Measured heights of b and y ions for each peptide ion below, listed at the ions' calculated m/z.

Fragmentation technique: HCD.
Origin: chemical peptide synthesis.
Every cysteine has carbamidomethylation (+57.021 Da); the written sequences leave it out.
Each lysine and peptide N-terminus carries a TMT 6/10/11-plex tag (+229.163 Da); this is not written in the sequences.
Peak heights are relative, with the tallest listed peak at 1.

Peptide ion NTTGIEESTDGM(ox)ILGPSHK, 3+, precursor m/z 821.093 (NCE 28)
754.441   1.000 <y5>
377.724   0.571 <y5^2>
697.419   0.571 <y4>
867.525   0.500 <y6>
349.213   0.357 <y4^2>
434.266   0.286 <y6^2>
716.414   0.286 <b5>
376.276   0.214 <y1>
592.837   0.214 <y9^2>
845.457   0.214 <b6>
974.499   0.214 <b7>
1277.606   0.214 <b10>
490.808   0.143 <y7^2>
513.335   0.143 <y2>
980.609   0.143 <y7>
257.171   0.071 <y2^2>
1334.627   0.071 <b11>
1481.663   0.071 <b12>